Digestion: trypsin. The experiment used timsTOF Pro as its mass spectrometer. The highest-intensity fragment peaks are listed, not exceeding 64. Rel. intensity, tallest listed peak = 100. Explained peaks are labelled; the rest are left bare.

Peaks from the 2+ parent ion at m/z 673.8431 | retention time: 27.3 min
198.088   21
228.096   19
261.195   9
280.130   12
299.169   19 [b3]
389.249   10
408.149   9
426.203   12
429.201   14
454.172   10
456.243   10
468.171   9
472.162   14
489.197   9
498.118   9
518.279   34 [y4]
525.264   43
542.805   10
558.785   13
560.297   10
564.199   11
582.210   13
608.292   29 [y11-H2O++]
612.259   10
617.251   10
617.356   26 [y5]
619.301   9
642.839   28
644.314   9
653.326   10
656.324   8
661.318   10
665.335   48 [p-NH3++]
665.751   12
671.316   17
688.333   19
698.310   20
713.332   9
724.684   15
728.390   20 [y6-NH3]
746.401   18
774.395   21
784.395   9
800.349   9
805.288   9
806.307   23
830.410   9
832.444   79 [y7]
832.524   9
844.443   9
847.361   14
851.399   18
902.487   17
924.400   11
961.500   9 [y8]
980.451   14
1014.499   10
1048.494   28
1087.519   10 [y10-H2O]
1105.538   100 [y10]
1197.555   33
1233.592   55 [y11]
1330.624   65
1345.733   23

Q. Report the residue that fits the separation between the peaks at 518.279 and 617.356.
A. The residue mass of valine (V) is 99.068, which matches the gap of 99.077.

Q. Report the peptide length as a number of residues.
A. Residue count: 12.

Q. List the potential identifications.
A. {"LQGSESQVEELK": 0.99}

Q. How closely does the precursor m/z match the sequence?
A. The error is -0.7 ppm, given a calculated m/z of 673.8435.

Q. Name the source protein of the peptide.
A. C1q domain-containing protein (LOC110509328, A0A8K9XX06, Oncorhynchus mykiss), residues 85 to 96 (other genes whose proteins hold it: 2).

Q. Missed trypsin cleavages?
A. None were missed.